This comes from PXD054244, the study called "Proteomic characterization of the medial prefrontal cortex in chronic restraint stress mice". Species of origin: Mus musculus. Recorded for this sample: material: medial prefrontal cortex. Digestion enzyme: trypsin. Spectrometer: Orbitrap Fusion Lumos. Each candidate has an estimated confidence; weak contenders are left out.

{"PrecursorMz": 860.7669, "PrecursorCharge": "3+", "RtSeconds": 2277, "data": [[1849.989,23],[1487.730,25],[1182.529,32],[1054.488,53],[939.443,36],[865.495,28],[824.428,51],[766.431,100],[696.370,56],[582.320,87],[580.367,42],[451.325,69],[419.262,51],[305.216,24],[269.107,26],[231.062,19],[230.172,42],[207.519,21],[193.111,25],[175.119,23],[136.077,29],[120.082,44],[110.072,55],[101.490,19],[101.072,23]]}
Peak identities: [(451.325, "y1"), (580.367, "y2"), (766.431, "y4"), (865.495, "y5"), (419.262, "b1"), (582.320, "b2"), (696.370, "b3"), (824.428, "b4"), (939.443, "b5"), (1054.488, "b6"), (1182.529, "b7"), (231.062, "int. DD"), (101.072, "Q immonium"), (120.082, "F immonium"), (136.077, "Y immonium"), (305.216, "intact tag")]
Proposed sequence: [TMTpro]-NYNQDDQFSAVEVGEEK[TMTpro]
Confidence in the match: confident
Competing matches: n/a
Precursor error: +5.9 ppm | Bond coverage: 11 of 16 | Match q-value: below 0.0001 | Order not fixed by the main ion series: F8-E12, G14-E15